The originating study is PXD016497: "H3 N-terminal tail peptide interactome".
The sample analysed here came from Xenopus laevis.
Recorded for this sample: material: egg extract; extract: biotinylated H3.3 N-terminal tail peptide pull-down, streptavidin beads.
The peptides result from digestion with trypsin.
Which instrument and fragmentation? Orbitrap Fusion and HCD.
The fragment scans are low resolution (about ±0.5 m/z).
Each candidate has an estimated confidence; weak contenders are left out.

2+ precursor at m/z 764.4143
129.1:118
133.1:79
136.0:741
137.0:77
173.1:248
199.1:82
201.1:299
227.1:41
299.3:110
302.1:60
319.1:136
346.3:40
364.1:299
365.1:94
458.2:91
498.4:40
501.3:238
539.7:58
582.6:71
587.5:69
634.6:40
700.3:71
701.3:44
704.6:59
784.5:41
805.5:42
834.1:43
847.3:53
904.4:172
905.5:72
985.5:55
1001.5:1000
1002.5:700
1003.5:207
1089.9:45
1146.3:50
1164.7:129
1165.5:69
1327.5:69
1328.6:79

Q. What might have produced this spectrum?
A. SLYYPGFLEALVR (prob. 0.99)

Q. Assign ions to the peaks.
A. 1001.5 -> y(9); 136.0 -> Y immonium; 1002.5 -> y(9) iso1; 364.1 -> b(3); 201.1 -> b(2); 173.1 -> a(2); 501.3 -> y(9)++; 904.4 -> y(8); 1164.7 -> y(10); 365.1 -> b(3) iso1; 458.2 -> y(4); 905.5 -> y(8) iso1; 700.3 -> y(6); 582.6 -> y(10)++; 1327.5 -> y(11); 1165.5 -> y(10) iso1; 587.5 -> y(5); 847.3 -> y(7)